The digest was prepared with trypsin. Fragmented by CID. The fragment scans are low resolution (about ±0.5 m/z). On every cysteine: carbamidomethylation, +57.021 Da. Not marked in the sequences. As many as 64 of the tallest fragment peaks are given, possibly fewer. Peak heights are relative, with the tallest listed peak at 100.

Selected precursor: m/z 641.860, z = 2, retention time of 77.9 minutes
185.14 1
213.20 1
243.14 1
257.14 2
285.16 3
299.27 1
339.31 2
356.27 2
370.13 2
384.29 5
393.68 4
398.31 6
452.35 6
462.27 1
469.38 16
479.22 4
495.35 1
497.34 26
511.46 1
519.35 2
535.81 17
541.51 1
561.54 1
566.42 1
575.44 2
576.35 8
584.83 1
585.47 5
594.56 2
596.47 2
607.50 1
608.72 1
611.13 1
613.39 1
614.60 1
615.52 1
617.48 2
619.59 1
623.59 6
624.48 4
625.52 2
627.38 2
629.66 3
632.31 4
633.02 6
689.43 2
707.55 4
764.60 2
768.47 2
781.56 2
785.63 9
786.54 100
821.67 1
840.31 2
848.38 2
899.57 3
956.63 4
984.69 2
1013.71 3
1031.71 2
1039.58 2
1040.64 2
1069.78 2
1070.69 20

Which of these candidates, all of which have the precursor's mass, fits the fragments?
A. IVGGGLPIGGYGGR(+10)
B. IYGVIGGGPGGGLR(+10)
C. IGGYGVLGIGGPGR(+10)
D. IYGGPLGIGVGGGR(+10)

Answer: A
Matched b and y ion counts: 23 for A, 5 for B, 5 for C and 7 for D.

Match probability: 99%
Peak annotations: 356.27: a5 | 384.29: b5 | 469.38: a6 | 497.34: b6 | 535.81: y12^2 | 576.35: y6 | 585.47: y13^2 | 633.02: precursor-18^2 | 707.55: b8 | 786.54: y8 | 899.57: y9 | 1070.69: y12